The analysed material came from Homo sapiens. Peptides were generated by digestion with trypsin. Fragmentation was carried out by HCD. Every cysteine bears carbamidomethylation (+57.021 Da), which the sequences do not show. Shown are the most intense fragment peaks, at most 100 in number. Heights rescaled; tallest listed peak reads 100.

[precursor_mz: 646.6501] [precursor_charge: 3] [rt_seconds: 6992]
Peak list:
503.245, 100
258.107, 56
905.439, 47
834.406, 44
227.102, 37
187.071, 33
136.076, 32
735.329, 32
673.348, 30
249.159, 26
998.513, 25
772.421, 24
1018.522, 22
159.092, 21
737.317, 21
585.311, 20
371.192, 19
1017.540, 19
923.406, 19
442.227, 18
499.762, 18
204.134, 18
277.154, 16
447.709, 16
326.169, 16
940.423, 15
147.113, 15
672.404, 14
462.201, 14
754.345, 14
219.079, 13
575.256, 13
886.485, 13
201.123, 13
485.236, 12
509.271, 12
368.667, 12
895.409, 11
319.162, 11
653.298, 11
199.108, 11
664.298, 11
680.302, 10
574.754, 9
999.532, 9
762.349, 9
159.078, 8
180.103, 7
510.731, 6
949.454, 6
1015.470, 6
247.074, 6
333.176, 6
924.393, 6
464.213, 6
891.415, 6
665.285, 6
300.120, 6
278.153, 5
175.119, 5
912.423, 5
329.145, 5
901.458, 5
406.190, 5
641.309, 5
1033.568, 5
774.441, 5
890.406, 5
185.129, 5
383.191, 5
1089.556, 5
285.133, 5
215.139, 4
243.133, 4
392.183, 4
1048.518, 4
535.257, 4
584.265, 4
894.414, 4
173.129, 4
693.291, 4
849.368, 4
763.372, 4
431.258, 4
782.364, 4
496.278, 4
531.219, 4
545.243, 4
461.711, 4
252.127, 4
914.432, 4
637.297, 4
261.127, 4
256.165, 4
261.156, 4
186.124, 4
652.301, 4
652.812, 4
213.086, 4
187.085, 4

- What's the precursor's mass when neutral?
  Subtract 1.00728 from the m/z and multiply the result by 3: 1936.928 Da.

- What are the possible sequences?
  QFHFHGWPEVGIPSDGK (near certain, 99%)

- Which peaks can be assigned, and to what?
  {"147.11": "y1", "159.09": "W immonium", "186.12": "y2-H2O", "199.11": "internal-PE-CO", "204.13": "y2", "227.10": "internal-PE", "252.13": "y5(2+)", "285.13": "internal-FH", "300.12": "internal-PSD", "319.16": "y3", "326.17": "internal-PEV", "368.67": "b6-H2O(2+)", "383.19": "internal-PEVG", "406.19": "y4", "442.23": "y9-H2O(2+)", "461.71": "b7-H2O(2+)", "462.20": "b7-NH3(2+)", "485.24": "y5-H2O", "496.28": "internal-PEVGI", "499.76": "y10(2+)", "503.25": "y5", "510.73": "b8-NH3(2+)", "574.75": "b9-H2O(2+)", "575.26": "b9-NH3(2+)", "653.30": "b11-NH3(2+)", "673.35": "y7", "680.30": "b5-NH3", "737.32": "b6-NH3", "754.35": "b6", "763.37": "y14(2+)", "772.42": "y8", "901.46": "y9", "905.44": "y16(2+)", "912.42": "a7", "940.42": "b7", "998.51": "y10"}

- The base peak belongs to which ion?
  m/z 503.245 is due to y5, that is, the last 5 residues (PSDGK), charge 1+.

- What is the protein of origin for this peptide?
  Receptor-type tyrosine-protein phosphatase alpha (PTPRA, P18433), residues 691 to 707.

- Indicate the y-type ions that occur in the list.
  y1, y2, y3, y4, y5, y7, y8, y9, y10, y14 and y16.

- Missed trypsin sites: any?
  The peptide contains none.